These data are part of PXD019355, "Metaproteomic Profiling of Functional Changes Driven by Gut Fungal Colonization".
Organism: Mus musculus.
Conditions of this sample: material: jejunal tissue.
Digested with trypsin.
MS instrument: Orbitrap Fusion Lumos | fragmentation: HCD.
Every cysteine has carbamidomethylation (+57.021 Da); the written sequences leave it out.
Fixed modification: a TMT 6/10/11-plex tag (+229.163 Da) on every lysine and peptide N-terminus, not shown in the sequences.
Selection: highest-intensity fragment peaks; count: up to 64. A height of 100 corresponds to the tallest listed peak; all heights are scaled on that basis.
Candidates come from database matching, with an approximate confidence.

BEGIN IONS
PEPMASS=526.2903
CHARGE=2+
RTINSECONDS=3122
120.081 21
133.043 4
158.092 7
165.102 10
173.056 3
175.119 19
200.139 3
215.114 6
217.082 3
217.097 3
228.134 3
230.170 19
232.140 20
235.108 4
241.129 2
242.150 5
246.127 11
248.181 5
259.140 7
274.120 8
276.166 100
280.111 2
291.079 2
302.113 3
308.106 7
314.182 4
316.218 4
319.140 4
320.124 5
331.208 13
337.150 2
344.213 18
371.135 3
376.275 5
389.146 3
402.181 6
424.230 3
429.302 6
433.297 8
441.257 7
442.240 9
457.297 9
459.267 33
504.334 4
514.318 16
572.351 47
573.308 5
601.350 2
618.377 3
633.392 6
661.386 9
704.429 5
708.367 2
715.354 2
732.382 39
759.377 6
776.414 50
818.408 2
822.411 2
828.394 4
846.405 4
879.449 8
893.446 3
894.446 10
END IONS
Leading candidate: NLGFDTR (high)
Mods: only the fixed ones
Monoisotopic mass: 1050.5661 Da
Error: -0.0 ppm
Share of listed intensity explained: 46%
Bonds covered: 6 of 6
Residues whose order the peaks leave open: none
Fragment matches:
120.081,imm(F)
158.092,y_1-17
175.119,y_1
217.082,internal DT
230.170,whole tag
259.140,y_2-17
276.166,y_2
316.218,a_1
320.124,internal GFD
344.213,b_1
429.302,a_2
457.297,b_2
514.318,b_3
633.392,a_4
661.386,b_4
708.367,y_6
776.414,b_5